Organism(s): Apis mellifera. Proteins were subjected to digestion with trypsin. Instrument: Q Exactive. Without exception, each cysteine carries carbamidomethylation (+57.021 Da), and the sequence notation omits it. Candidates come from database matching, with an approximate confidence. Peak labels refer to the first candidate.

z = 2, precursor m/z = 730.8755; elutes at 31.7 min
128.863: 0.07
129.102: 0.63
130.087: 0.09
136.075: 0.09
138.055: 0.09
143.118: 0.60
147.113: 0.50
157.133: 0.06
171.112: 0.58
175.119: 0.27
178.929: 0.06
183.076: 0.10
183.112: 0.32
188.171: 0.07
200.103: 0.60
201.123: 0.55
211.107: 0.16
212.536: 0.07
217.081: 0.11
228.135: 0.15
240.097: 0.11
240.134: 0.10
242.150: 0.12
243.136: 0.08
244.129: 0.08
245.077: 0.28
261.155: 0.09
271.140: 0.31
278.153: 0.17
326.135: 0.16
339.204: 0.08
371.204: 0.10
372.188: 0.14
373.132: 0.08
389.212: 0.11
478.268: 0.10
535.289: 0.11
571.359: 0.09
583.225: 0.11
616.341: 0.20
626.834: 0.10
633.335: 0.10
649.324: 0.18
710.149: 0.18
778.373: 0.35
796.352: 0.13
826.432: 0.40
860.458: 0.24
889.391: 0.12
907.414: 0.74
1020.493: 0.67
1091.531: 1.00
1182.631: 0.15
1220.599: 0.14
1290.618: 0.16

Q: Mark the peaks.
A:
y1 +K: 147.113
y2 +M: 278.153
y4 +SL: 478.268
y5 +G: 535.289
y6 +N: 649.324
y7 +E: 778.373
y8 +E: 907.414
y9 +L: 1020.493
y10 +A: 1091.531
y12 +AQ: 1290.618
b2 +AV: 171.112
b3 +A: 242.150
y1-H2O: 129.102
y1-NH3: 130.087
y8-H2O: 889.391
a2: 143.118
SL-H2O internal: 183.112
AQ internal: 200.103
SL internal: 201.123
AQA internal: 271.140
NGSL internal: 372.188
EEN internal: 373.132

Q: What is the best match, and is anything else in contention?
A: AVAQALEENGSLMK
Match confidence: 99%

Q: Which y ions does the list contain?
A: y1, y2, y4, y5, y6, y7, y8, y9, y10 and y12.

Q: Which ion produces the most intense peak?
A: For m/z 1091.531, the assignment is y10: the last 10 residues (ALEENGSLMK), charge 1+.

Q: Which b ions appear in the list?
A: b2 and b3.